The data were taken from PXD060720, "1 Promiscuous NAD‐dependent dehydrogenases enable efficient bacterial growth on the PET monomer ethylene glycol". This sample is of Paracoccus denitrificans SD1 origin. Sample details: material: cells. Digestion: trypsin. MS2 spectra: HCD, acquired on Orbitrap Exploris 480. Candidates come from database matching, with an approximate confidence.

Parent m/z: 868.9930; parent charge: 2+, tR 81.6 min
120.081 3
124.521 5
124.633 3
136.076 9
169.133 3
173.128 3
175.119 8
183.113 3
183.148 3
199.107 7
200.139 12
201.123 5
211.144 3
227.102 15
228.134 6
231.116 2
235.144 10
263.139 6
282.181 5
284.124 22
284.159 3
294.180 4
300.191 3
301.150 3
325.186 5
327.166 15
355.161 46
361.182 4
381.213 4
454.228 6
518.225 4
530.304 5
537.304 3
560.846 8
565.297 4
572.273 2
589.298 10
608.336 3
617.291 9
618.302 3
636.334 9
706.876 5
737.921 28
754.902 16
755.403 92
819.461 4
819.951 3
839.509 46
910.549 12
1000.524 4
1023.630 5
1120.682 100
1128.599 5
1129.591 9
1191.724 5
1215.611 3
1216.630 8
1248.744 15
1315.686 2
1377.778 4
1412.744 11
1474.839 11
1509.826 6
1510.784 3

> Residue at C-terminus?
That is arginine (R).

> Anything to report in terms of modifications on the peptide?
Modifications to report: none.

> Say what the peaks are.
175.12 y1; 530.30 y5; 839.51 y8; 910.55 y9; 1023.63 y10; 1120.68 y11; 560.85 y11++; 1191.72 y12; 1248.74 y13; 1377.78 y14; 1474.84 y15; 737.92 y15++; 819.46 y16++; 263.14 b2; 617.29 b6; 235.14 a2; 589.30 a6; 183.15 int. PL-CO; 199.11 int. PE-CO; 200.14 int. NI-CO; 211.14 int. PL; 227.10 int. PE; 228.13 int. NI; 282.18 int. APL; 284.12 int. PEG; 355.16 int. PEGA; 565.30 int. PEGAPL; 136.08 immonium Y

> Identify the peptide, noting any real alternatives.
VYPEGAPLAPVIGNIAR
Match confidence: 90%